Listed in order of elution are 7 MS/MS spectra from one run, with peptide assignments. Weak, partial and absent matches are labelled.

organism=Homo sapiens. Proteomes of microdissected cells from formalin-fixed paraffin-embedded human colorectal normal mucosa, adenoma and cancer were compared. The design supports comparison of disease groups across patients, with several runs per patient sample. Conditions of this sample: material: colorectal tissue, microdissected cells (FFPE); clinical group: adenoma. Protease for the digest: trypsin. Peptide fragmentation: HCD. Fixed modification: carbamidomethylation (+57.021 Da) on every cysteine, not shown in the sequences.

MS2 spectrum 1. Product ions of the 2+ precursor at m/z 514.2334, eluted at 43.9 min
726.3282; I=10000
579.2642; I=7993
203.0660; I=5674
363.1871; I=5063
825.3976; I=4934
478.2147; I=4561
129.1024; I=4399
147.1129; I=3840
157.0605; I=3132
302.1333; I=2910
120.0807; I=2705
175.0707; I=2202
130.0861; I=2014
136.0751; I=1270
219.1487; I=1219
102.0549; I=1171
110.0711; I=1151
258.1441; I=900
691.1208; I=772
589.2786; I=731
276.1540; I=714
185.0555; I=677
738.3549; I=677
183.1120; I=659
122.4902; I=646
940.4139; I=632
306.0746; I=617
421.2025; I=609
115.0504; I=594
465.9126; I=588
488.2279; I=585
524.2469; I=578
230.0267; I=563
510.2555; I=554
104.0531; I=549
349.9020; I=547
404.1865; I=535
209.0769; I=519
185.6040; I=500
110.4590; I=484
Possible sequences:
1. SDVFTN[Deamidated]SEK	0.99
Theoretical neutral mass: 1026.4506 Da
Intensity explained: 77%
Bonds covered: 8 of 8
Order taken from the database: none
Matched peaks: 147.1129 -> y1; 276.1540 -> y2; 363.1871 -> y3; 478.2147 -> y4; 579.2642 -> y5; 726.3282 -> y6; 825.3976 -> y7; 940.4139 -> y8; 203.0660 -> b2; 302.1333 -> b3; 129.1024 -> y1-H2O; 130.0861 -> y1-NH3; 258.1441 -> y2-H2O; 185.0555 -> b2-H2O; 175.0707 -> a2; 102.0549 -> imm E; 120.0807 -> imm F

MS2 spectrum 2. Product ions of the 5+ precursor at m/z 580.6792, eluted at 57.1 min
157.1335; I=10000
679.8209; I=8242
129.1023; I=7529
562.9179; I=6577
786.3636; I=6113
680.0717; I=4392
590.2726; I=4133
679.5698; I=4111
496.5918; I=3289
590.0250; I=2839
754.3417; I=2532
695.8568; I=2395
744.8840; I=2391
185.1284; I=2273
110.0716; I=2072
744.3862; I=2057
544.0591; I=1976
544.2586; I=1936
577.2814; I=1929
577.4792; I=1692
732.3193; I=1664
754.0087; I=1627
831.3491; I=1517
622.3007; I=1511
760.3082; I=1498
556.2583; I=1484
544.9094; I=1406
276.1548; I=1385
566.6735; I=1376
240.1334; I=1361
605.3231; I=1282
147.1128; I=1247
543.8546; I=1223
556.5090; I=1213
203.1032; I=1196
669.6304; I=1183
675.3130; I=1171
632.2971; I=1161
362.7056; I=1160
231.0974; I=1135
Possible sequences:
1. AITEKPPGGHEEAEEDHQGVGLRGEEK	0.90
Theoretical neutral mass: 2898.3744 Da
Intensity explained: 44%
Bonds covered: 7 of 26
Order taken from the database: A1-I2, T3-K5, P7-D16, H17-G24
Matched peaks: 147.1128 -> y1; 276.1548 -> y2; 203.1032 -> y3^2+; 605.3231 -> y11^2+; 754.0087 -> y21^3+; 786.3636 -> y22^3+; 543.8546 -> y25^5+; 185.1284 -> b2; 129.1023 -> y1-H2O; 157.1335 -> a2; 577.2814 -> prec-NH3^5+; 110.0716 -> imm H; 544.0591 -> y25^5+ isotope; 544.2586 -> y25^5+ 2nd isotope; 577.4792 -> prec-NH3^5+ isotope; 754.3417 -> y21^3+ isotope

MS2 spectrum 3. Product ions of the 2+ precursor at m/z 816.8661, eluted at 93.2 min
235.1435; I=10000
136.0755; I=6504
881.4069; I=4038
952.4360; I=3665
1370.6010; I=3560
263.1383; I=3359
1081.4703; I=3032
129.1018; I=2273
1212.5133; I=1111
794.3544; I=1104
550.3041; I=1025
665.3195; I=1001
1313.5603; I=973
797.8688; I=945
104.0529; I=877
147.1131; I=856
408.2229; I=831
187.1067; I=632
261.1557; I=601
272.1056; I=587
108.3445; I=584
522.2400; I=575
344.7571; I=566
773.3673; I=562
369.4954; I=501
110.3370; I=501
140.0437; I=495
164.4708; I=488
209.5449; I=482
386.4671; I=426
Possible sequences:
1. YVGTMEASEDAAFNK	0.99
Theoretical neutral mass: 1631.7137 Da
Intensity explained: 86%
Bonds covered: 12 of 14
Order taken from the database: Y1-V2
Matched peaks: 147.1131 -> y1; 261.1557 -> y2; 408.2229 -> y3; 550.3041 -> y5; 665.3195 -> y6; 794.3544 -> y7; 881.4069 -> y8; 952.4360 -> y9; 1081.4703 -> y10; 1212.5133 -> y11; 1313.5603 -> y12; 1370.6010 -> y13; 263.1383 -> b2; 129.1018 -> y1-H2O; 235.1435 -> a2; 104.0529 -> imm M; 136.0755 -> imm Y

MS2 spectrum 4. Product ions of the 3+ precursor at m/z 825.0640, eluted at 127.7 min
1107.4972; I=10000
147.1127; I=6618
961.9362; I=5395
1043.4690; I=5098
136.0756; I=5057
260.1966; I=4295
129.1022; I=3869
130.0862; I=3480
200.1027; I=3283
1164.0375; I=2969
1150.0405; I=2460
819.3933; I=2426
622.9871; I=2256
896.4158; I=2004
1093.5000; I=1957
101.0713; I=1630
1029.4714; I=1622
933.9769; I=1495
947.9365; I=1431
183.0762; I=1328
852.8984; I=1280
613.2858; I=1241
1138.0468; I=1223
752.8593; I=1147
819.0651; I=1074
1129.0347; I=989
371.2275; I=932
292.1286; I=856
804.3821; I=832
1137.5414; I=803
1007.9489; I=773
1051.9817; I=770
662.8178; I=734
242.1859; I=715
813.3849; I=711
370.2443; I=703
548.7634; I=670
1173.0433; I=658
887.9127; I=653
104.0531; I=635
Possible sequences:
1. AQYEDIANRSRAEAESMYQIK	0.90
Theoretical neutral mass: 2472.1703 Da
Intensity explained: 81%
Bonds covered: 9 of 20
Order taken from the database: A1-Q2, Y3-D5, I6-E13, A14-E15
Matched peaks: 147.1127 -> y1; 260.1966 -> y2; 933.9769 -> y16^2+; 1137.5414 -> y19^2+; 200.1027 -> b2; 752.8593 -> b13^2+; 852.8984 -> b15^2+; 896.4158 -> b16^2+; 961.9362 -> b17^2+; 1043.4690 -> b18^2+; 1107.4972 -> b19^2+; 1164.0375 -> b20^2+; 129.1022 -> y1-H2O; 130.0862 -> y1-NH3; 242.1859 -> y2-H2O; 370.2443 -> y3-H2O; 371.2275 -> y3-NH3; 1129.0347 -> y19-NH3^2+; 183.0762 -> b2-NH3; 819.0651 -> prec-H2O^3+; 819.3933 -> prec-NH3^3+; 292.1286 -> internal QY; 101.0713 -> imm Q; 104.0531 -> imm M; 136.0756 -> imm Y; 1138.0468 -> y19^2+ isotope

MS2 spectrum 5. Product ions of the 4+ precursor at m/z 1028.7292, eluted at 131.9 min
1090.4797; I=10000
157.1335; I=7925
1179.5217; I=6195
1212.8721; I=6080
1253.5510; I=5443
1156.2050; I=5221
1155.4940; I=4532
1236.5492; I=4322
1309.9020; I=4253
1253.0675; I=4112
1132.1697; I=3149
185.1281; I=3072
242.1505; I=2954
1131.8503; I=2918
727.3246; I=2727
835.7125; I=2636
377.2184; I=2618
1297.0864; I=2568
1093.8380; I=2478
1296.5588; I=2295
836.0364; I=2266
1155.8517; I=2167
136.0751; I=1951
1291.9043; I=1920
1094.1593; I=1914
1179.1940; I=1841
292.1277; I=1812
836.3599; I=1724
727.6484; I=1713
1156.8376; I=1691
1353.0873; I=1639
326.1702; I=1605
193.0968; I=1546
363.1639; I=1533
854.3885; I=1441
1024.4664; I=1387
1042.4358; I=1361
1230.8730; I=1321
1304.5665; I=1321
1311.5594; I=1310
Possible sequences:
1. AIGYATAADCGRTVLSPVEPSCEGMQCAAGQRCQVVGGK	0.60
Matched peaks: 1090.4797 -> y20^2+; 727.3246 -> y20^3+; 1253.0675 -> y23^2+; 835.7125 -> y23^3+; 1296.5588 -> y24^2+; 1131.8503 -> y31^3+; 1179.1940 -> y33^3+; 1212.8721 -> y34^3+; 1236.5492 -> y35^3+; 1309.9020 -> y37^3+; 185.1281 -> b2; 242.1505 -> b3; 1353.0873 -> b26-NH3^2+; 157.1335 -> a2; 1024.4664 -> prec-NH3^4+; 292.1277 -> internal GYA; 326.1702 -> internal PVE; 136.0751 -> imm Y; 1179.5217 -> y33^3+ isotope

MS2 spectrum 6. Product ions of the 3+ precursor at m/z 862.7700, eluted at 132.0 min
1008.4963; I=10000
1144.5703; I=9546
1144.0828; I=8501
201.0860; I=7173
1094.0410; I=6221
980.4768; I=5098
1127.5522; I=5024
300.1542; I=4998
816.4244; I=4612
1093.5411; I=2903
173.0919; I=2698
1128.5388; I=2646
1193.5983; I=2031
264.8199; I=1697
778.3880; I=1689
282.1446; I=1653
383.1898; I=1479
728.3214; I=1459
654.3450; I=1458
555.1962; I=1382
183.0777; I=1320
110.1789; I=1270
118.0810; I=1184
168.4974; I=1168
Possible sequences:
1. EAVTGITVSRN[Deamidated]GSSVFTTSQDSTLK	0.90
Theoretical neutral mass: 2585.2821 Da
Intensity explained: 71%
Bonds covered: 7 of 24
Order taken from the database: E1-A2, G5-I6, T7-V15, S19-K25
Matched peaks: 778.3880 -> y7; 980.4768 -> y9; 1127.5522 -> y10; 1008.4963 -> y19^2+; 1093.5411 -> y21^2+; 1144.0828 -> y22^2+; 1193.5983 -> y23^2+; 201.0860 -> b2; 300.1542 -> b3; 183.0777 -> b2-H2O; 282.1446 -> b3-H2O; 383.1898 -> b4-H2O; 654.3450 -> b7-H2O; 173.0919 -> a2; 1094.0410 -> y21^2+ isotope

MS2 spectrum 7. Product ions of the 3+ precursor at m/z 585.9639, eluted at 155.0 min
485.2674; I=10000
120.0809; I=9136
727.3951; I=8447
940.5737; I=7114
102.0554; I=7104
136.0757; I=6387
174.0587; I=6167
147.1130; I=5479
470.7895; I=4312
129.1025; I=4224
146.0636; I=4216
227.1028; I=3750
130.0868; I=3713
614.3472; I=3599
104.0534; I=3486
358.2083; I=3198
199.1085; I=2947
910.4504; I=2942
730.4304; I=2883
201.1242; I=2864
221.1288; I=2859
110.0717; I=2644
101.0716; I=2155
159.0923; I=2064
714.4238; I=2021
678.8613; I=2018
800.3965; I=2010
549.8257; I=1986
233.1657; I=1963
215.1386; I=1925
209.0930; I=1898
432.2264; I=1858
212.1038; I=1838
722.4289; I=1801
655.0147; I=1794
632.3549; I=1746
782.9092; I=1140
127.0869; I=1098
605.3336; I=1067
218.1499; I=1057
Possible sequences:
1. [Acetyl]-MEPEEGTPLWRLQK	0.99
Theoretical neutral mass: 1754.8662 Da
Intensity explained: 64%
Bonds covered: 8 of 13
Order taken from the database: G6-T7, P8-L9, W10-Q13
Matched peaks: 147.1130 -> y1; 730.4304 -> y5; 940.5737 -> y7; 470.7895 -> y7^2+; 549.8257 -> y9^2+; 614.3472 -> y10^2+; 678.8613 -> y11^2+; 727.3951 -> y12^2+; 485.2674 -> y12^3+; 174.0587 -> b1; 129.1025 -> y1-H2O; 130.0868 -> y1-NH3; 782.9092 -> y13-H2O^2+; 146.0636 -> a1; 199.1085 -> internal TP; 209.0930 -> internal EP-H2O; 227.1028 -> internal EP; 101.0716 -> imm Q; 102.0554 -> imm E; 104.0534 -> imm M; 159.0923 -> imm W